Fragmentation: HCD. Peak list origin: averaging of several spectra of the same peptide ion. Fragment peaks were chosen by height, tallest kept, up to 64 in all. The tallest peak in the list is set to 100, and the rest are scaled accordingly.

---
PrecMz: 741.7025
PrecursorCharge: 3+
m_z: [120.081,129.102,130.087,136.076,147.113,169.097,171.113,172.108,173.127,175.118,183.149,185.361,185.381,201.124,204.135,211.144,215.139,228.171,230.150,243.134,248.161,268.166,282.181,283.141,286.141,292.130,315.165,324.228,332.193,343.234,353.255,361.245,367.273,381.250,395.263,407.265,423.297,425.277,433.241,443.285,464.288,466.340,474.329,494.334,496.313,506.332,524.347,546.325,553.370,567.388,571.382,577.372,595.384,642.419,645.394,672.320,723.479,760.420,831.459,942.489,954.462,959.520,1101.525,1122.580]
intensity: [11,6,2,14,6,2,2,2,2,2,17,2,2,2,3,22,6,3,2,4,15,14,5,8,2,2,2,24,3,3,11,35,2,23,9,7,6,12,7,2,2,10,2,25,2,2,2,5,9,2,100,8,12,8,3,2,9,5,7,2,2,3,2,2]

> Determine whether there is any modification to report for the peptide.
The answer is no.

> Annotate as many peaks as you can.
y1+ +K: 147.113
y2+ +G: 204.135
y3+ +Q: 332.193
y4+ +T: 433.241
y5+ +L: 546.325
y6+ +V: 645.394
y7+ +D: 760.420
y8+ +A: 831.459
y9+ +Q: 959.520
y10+ +Y: 1122.580
b2+ +LE: 243.134
b6+: 672.320
b9+ +PGQ: 954.462
b10+ +F: 1101.525
y1-H2O+: 129.102
y1-NH3+: 130.087
y3-NH3+: 315.165
y9-NH3+: 942.489
a2+: 215.139
F immonium: 120.081
Y immonium: 136.076

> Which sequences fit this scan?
{"LESLDNPGQFYQADVLTQGK": 0.99}